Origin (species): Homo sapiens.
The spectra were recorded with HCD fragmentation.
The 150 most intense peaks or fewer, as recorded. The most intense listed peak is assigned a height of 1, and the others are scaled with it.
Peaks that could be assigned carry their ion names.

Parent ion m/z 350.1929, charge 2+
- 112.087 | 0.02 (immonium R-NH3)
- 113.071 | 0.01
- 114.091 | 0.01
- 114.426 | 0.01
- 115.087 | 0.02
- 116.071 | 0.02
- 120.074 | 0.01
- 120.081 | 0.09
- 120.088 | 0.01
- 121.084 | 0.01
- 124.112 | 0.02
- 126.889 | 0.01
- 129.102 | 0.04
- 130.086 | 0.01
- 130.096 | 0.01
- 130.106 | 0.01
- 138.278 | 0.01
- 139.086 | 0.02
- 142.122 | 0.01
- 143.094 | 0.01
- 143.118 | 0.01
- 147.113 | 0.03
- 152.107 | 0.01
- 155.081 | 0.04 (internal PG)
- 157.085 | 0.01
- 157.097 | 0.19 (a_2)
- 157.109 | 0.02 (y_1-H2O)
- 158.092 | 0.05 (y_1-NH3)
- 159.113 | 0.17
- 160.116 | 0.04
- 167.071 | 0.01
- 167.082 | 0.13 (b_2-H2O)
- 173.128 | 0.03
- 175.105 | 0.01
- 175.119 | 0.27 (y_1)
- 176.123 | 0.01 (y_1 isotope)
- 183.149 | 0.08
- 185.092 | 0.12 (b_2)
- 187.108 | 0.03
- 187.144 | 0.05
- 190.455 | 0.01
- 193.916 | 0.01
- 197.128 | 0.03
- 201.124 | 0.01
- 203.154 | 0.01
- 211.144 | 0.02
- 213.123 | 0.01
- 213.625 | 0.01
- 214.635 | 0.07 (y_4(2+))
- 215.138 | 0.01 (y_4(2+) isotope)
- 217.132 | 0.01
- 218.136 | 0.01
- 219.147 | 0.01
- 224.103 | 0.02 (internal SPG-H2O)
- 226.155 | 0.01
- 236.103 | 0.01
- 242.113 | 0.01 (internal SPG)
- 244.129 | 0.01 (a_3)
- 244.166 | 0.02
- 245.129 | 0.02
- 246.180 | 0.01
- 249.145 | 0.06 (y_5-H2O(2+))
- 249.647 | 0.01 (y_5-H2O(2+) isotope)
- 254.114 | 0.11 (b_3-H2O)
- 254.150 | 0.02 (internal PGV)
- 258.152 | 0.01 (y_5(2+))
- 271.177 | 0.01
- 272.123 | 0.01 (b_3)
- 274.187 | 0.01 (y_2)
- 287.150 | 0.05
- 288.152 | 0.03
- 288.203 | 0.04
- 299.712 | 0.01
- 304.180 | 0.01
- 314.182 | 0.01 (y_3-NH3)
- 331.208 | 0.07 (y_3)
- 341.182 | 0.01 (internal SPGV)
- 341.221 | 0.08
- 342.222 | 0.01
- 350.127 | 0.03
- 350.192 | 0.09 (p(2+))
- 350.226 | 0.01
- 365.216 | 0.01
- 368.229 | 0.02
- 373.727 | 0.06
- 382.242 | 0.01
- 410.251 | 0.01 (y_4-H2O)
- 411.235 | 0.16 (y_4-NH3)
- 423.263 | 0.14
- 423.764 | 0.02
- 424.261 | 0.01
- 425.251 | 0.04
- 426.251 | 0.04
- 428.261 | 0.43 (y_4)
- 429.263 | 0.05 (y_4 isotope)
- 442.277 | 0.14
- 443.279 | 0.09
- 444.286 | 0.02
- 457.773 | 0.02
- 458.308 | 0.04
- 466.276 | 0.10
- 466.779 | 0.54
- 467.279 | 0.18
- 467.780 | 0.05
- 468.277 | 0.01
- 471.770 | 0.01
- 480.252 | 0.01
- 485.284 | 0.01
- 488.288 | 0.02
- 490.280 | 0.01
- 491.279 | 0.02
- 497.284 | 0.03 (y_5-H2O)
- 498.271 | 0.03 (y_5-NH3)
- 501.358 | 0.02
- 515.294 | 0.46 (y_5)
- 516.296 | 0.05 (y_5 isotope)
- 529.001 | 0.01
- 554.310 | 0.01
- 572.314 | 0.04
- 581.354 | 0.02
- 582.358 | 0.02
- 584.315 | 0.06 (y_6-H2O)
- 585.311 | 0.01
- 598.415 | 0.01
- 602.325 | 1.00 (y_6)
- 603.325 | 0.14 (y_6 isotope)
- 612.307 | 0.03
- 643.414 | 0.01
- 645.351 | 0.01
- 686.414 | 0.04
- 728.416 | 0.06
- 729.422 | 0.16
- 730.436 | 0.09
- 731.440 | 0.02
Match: PSSPGVR
Match probability: 0.99
Modifications: none; Elemental formula: C29H50N10O10; Calculated mass: 698.3711 Da; Precursor mass error: +0.2 ppm; Bond coverage: 6 of 6; Protein's organism: Homo sapiens; Neutral mass: 698.371 Da; Residues whose order the peaks leave open: none